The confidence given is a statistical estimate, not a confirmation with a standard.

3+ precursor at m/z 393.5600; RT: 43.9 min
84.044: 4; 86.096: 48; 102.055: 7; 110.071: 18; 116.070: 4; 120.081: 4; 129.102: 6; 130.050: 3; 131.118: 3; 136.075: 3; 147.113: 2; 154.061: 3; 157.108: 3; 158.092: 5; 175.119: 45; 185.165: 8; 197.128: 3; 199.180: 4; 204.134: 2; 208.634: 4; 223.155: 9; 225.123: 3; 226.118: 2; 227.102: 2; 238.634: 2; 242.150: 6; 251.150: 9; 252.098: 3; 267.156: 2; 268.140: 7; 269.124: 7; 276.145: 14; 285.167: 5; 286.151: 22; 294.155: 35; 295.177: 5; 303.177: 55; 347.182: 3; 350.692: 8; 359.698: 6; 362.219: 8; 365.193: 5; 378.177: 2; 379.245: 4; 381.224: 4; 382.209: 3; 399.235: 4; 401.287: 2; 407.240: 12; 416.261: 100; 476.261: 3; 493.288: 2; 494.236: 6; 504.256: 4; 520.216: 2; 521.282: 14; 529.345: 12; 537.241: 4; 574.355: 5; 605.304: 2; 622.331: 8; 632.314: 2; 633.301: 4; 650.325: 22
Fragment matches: y_1 at 175.119, y_2 at 303.177, y_3 at 416.261, y_3^2 at 208.634, y_4 at 529.345, b_3 at 294.155, b_4 at 407.240, b_5 at 521.282, b_6 at 650.325, b_7^2 at 382.209, y_1-18 at 157.108, y_1-17 at 158.092, y_2-18 at 285.167, y_2-17 at 286.151, y_3-17 at 399.235, b_3-18 at 276.145, b_5-17 at 504.256, b_6-18 at 632.314, b_6-17 at 633.301, a_2 at 129.102, a_4 at 379.245, a_5 at 493.288, a_6 at 622.331, internal HI-28 at 223.155, internal IQ at 242.150, internal HI at 251.150, internal HIN at 365.193, internal HINE at 494.236, imm E-18 at 84.044, imm L/I at 86.096, imm E at 102.055, imm H at 110.071
Best hit: GVHINELIQR
Reliability: firm
Alternatives: none found
PTMs: none
Formula: C51H87N17O15
Calculated mass: 1177.6568 Da
Explained intensity: 80%
Cleavages seen: 7 of 9
Measured neutral mass: 1177.658 Da

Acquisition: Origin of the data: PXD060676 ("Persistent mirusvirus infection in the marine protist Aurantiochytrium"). The sample: organism: Aurantiochytrium limacinum; strain: ATCC MYA-1381. The proteins underwent trypsin digestion. MS2 spectra: HCD, acquired on Orbitrap Fusion Lumos.